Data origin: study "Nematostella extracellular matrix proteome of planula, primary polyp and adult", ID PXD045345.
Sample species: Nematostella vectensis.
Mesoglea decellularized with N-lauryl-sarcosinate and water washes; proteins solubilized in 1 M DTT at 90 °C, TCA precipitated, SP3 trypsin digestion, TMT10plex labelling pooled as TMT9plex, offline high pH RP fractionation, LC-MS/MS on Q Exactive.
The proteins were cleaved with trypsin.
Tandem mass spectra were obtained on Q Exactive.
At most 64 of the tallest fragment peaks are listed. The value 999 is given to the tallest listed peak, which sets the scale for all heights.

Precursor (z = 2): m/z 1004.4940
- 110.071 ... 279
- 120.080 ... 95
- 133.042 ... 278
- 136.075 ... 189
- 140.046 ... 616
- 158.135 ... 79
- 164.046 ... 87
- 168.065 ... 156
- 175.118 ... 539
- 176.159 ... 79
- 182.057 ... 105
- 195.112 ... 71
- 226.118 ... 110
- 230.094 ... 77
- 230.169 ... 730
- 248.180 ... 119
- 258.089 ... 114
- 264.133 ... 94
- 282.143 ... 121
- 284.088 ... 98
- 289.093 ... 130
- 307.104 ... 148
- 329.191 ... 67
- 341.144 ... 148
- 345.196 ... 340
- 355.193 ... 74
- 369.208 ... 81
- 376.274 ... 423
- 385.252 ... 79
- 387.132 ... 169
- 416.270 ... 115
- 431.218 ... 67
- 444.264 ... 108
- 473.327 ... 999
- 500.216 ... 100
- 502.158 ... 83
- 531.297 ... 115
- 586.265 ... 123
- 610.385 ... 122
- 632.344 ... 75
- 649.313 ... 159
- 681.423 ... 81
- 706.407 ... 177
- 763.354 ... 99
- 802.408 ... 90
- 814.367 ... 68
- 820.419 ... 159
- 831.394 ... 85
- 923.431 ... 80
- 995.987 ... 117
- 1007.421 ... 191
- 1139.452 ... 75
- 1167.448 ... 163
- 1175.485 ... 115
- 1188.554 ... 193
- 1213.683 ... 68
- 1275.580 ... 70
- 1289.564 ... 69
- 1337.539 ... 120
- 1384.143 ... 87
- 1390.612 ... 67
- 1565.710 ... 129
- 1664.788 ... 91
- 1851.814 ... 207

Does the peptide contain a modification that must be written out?
Affirmative: a TMT 6/10/11-plex tag on the N-terminus.

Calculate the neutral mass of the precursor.
That works out to 2006.973 Da: (m/z − 1.00728) × 2.

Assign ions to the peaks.
175.118 → y_1 +R
831.394 → y_7
1188.554 → y_10 +PPY
1275.580 → y_11 +S
345.196 → b_1 +(+229.16)-D
444.264 → b_2 +V
531.297 → b_3 +S
632.344 → b_4 +T
820.419 → b_6 +TS
814.367 → y_7-NH3
586.265 → y_10-NH3++
802.408 → b_6-H2O
416.270 → a_2
995.987 → precursor-NH3++
264.133 → internal SPP-H2O
282.143 → internal SPP
120.080 → imm(F)
136.075 → imm(Y)
230.169 → cleaved tag

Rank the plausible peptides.
(+229.16)-DVSTTSPPYPPEAFDR [firm, 99%]

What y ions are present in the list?
y1, y7, y10 and y11.